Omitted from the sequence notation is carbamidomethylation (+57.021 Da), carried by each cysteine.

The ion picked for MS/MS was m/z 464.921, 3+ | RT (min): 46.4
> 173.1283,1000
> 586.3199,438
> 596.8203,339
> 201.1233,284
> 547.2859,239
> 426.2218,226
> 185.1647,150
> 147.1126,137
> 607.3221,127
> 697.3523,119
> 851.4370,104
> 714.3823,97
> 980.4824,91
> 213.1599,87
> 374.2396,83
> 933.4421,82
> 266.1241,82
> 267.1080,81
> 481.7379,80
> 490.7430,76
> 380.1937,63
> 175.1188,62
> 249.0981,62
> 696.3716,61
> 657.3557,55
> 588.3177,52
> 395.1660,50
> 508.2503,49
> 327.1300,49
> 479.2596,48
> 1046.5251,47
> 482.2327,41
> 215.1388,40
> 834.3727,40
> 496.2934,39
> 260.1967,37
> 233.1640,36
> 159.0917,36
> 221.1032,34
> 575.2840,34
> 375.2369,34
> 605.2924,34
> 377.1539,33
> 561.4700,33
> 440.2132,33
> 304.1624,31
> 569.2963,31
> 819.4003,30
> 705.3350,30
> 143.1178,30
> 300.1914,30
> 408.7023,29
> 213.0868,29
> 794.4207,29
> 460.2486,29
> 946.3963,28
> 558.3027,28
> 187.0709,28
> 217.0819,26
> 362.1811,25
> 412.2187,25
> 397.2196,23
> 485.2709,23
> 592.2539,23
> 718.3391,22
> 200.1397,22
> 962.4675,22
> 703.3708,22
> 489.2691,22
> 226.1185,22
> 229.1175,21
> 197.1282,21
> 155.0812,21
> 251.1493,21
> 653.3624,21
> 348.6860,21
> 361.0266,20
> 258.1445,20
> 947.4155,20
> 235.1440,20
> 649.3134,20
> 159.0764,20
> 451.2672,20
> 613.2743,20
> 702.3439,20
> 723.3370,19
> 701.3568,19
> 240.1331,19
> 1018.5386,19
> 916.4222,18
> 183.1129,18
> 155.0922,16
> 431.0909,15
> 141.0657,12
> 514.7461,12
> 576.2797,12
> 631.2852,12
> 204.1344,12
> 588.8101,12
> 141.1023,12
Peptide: SLVLEHQPDNIK
ID confidence: 0.99
Other contenders: none found
Mods: none | Calculated monoisotopic mass: 1391.7409 Da | Matched intensity: 72% | Bond coverage: 11 of 11 | Protein match: Peptidyl-prolyl cis-trans isomerase FKBP8 (FKBP8, Q14318) | Position in protein: 296-307 | Species: Homo sapiens | Order not fixed by the main ion series: none
Interpreted peaks:
ion	m/z
y1+	147.1126
y2+	260.1967
y3+	374.2396
y4+	489.2691
y5+	586.3199
y6+	714.3823
y7+	851.4370
y7++	426.2218
y8+	980.4824
y8++	490.7430
y9++	547.2859
y10++	596.8203
y11++	653.3624
b2+	201.1233
b3+	300.1914
y5-NH3+	569.2963
y6-H2O+	696.3716
y6-NH3+	697.3523
y6-H2O++	348.6860
y8-H2O+	962.4675
y8-H2O++	481.7379
y8-NH3++	482.2327
b2-H2O+	183.1129
a2+	173.1283
internal-LV-CO	185.1647
internal-PD	213.0868
internal-LV	213.1599
internal-QP	226.1185
internal-EH-H2O	249.0981
internal-HQ	266.1241
internal-EH	267.1080
internal-PDN	327.1300
internal-LEH-H2O	362.1811
internal-EHQ-H2O	377.1539
internal-LEH	380.1937
internal-EHQ	395.1660
internal-PDNI	440.2132
internal-VLEH	479.2596
internal-LEHQ	508.2503

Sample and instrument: Derived from Homo sapiens. Sample conditions: strain: NB4; material: cells; medium: RPMI-1640; method: label-free nanoLC-MS/MS, Q Exactive, Top10 HCD. Dissociation method: HCD.